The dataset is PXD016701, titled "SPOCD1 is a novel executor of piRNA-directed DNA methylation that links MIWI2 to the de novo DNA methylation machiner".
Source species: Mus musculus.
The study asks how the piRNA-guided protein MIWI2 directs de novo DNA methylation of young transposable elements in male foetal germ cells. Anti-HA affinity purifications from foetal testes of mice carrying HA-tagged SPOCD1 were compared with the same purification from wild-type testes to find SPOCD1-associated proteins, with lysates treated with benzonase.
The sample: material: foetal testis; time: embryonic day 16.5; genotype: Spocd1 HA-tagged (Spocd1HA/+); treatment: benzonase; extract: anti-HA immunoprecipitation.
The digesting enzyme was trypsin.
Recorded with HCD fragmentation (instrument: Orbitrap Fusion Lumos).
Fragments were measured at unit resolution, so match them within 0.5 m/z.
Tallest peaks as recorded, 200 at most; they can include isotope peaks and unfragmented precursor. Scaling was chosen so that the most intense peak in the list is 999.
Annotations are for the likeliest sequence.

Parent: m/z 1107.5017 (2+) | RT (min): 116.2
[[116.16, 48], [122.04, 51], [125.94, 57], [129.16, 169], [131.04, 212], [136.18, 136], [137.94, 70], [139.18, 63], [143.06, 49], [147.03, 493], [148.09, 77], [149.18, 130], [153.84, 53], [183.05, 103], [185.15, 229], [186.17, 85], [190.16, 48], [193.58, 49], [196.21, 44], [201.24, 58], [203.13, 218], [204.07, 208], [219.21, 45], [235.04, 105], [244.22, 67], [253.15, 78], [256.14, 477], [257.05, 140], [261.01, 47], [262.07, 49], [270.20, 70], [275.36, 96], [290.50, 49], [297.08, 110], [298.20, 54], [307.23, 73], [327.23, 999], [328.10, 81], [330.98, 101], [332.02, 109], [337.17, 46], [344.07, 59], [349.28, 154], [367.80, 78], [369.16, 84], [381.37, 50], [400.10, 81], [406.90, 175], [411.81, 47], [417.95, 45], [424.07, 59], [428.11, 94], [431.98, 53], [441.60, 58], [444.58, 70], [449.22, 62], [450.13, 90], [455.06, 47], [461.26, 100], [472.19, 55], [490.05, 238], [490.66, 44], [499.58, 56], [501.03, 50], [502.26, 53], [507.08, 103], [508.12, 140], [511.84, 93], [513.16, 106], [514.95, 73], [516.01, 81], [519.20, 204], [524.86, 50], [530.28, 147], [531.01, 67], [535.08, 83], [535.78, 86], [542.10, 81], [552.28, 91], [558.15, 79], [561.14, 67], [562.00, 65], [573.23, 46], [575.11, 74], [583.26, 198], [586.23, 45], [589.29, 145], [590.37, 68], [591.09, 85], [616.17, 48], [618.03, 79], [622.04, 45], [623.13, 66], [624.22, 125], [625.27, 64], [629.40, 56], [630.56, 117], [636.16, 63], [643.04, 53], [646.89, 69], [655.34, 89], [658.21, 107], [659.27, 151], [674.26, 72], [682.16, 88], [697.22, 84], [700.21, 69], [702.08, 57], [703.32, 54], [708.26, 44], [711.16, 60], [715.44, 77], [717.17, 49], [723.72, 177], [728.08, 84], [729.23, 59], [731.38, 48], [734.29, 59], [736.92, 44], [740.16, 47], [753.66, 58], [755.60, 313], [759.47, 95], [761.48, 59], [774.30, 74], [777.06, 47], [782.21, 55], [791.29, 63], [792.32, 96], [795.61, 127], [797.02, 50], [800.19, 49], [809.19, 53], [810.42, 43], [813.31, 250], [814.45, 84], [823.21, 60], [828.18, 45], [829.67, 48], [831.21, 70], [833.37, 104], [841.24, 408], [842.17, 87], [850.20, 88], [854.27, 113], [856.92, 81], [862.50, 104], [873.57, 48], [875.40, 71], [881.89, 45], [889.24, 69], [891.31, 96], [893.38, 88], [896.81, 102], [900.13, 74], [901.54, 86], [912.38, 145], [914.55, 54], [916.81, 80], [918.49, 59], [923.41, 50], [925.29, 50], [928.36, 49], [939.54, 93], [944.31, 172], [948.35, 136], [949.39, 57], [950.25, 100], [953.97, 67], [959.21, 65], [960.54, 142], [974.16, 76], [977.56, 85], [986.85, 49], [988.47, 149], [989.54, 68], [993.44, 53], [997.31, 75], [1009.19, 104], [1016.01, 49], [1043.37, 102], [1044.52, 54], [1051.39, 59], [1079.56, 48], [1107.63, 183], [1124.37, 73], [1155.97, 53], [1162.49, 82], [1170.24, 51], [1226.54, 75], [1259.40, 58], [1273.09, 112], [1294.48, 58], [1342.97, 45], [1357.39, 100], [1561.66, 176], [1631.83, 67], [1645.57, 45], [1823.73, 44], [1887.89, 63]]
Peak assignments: 262.07 y2 +SR; 349.28 y3 +S; 583.26 y5 +SM[+15.9949]; 1226.54 y11; 755.60 y13^2 +HF; 1887.89 y16 +YVD; 185.15 b2 +[+42.0106]-AA; 256.14 b3 +A; 327.23 b4 +A; 589.29 b6 +YV; 841.24 b8 +DH; 988.47 b9 +F; 530.28 b10^2 +A; 1631.83 b15; 244.22 y2-H2O; 472.19 b5-H2O; 960.54 a9; 813.31 a8 or y14^2; 136.18 immonium Y; 590.37 b6+i; 842.17 b8+i; 989.54 b9+i
Leading candidate: [+42.0106]-AAAAYVDHFAAEC[+57.0215]LVSM[+15.9949]SSR [almost certain, 99%]
Monoisotopic mass: 2212.9881 Da
Precursor mass error: +0.3 ppm
Explained intensity: 23%
Cleavages seen: 11 of 19
Source protein: Krueppel-like factor 13 (Klf13, Q9JJZ6)
Protein's organism: Mus musculus
Residues whose order the peaks leave open: A1-A2, Y5-V6, A11-V15, S16-M17, S19-R20